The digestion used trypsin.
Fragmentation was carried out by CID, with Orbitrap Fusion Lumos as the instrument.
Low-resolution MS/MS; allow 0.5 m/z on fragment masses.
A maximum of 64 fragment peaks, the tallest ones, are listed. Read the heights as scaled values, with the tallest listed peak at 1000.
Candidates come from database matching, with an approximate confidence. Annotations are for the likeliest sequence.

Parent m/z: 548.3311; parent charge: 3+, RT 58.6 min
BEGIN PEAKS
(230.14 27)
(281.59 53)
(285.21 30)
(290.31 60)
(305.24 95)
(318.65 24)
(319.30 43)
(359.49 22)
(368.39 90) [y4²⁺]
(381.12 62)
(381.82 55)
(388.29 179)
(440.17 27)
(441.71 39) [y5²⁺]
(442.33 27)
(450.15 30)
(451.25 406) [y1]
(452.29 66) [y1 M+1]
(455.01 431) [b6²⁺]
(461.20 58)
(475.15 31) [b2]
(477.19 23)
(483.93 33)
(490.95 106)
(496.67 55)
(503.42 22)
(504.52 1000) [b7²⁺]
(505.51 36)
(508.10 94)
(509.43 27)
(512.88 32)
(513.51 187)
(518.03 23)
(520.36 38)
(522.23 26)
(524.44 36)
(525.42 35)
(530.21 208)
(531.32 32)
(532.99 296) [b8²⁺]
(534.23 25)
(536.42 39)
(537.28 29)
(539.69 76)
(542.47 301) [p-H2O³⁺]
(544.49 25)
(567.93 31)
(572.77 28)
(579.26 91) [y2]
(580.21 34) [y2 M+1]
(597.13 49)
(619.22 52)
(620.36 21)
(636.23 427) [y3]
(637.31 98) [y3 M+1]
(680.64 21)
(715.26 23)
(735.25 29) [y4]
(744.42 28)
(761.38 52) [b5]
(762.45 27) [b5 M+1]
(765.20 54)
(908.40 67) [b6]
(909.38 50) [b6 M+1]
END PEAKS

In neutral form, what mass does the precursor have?
Take the m/z, subtract 1.00728, multiply what remains by 3, and you get 1641.971 Da.

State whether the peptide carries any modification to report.
Yes; a TMTpro tag on the N-terminus and a TMTpro tag on K10.

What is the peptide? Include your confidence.
(tmtpro)-GLSQAFVGQK(tmtpro)
Probability: 99%
Close rivals: none in contention

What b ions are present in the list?
b2, b5, b6, b7 and b8.

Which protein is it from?
Filamin-C (FLNC, Q14315), residues 2644 to 2653.

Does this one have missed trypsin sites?
No missed cleavages.